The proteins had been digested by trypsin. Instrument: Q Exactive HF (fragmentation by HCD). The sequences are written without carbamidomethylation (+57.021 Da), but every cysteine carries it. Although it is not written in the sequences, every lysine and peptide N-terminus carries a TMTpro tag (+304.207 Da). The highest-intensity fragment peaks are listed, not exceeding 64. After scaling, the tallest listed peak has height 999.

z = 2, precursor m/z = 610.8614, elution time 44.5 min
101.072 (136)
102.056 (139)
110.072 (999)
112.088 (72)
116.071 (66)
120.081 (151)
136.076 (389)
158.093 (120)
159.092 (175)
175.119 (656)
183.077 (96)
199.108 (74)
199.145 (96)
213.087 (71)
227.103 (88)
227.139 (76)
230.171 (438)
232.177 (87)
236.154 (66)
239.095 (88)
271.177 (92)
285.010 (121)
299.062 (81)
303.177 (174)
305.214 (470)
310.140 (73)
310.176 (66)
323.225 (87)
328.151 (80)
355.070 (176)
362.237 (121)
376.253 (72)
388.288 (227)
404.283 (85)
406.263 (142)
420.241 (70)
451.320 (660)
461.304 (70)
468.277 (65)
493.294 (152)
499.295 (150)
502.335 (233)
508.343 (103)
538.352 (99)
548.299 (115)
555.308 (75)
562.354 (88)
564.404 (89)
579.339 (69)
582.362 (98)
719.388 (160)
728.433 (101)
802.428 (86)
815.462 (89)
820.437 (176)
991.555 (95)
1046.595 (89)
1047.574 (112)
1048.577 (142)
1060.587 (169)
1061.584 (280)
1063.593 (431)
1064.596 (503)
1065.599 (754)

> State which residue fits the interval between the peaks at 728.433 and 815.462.
It works out to 87.029, which fits serine (S) (residue mass 87.032).

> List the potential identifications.
1) TSPETILR, probability 99%

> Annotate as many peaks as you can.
{"175.119": "y1", "502.335": "y4", "728.433": "y6", "815.462": "y7", "406.263": "b1", "493.294": "b2", "719.388": "b4", "820.437": "b5", "158.093": "y1-NH3", "271.177": "y2-NH3", "802.428": "b5-H2O", "562.354": "a3", "102.056": "imm. E", "112.088": "imm. R-NH3", "305.214": "cleaved tag"}

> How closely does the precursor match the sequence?
Calculation gives m/z 610.8621, hence an error of -1.2 ppm.